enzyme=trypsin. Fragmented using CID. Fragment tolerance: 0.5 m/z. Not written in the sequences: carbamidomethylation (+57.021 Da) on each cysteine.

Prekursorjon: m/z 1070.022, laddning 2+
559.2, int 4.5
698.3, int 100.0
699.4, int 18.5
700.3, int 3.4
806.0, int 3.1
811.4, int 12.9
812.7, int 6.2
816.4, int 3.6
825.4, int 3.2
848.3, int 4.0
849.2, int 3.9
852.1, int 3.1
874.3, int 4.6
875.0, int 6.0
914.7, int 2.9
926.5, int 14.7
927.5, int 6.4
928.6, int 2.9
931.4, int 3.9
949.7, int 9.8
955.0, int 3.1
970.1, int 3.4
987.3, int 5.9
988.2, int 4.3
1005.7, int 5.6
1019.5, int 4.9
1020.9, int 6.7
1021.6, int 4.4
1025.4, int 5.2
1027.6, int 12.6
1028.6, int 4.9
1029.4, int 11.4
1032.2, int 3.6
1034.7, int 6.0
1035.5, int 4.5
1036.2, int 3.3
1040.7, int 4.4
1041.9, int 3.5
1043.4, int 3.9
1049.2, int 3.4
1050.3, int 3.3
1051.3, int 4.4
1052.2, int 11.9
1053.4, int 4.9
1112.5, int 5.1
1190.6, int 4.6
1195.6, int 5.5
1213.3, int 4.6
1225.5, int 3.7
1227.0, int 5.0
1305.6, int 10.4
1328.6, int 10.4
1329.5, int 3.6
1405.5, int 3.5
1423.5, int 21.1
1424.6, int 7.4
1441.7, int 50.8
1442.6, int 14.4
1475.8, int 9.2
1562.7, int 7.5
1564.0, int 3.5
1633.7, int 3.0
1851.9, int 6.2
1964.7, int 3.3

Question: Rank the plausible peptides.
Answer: SEAFAASGLDYTDIPNAQIR (99%)

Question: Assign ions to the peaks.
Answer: 698.3 = y6, 1441.7 = b14, 1423.5 = b14-18, 699.4 = y6+i, 926.5 = y8, 1442.6 = b14+i, 811.4 = y7, 1027.6 = y9, 1305.6 = y11, 1328.6 = b13, 949.7 = b10, 1475.8 = y13, 1562.7 = y14, 1424.6 = b14-18+i, 927.5 = y8+i, 1195.6 = b12-18, 1112.5 = b11, 1028.6 = y9+i, 1190.6 = y10, 559.2 = b6-18, 931.4 = b10-18, 1329.5 = b13+i, 816.4 = b9-18, 1633.7 = y15

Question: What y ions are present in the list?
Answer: y6, y7, y8, y9, y10, y11, y13, y14 and y15.

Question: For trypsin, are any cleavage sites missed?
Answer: There are none.

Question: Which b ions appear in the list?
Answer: b10, b11, b13 and b14.

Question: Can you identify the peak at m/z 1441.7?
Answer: The ion b14 gives the peak at m/z 1441.7; it corresponds to the first 14 residues (SEAFAASGLDYTDI), charge 1+.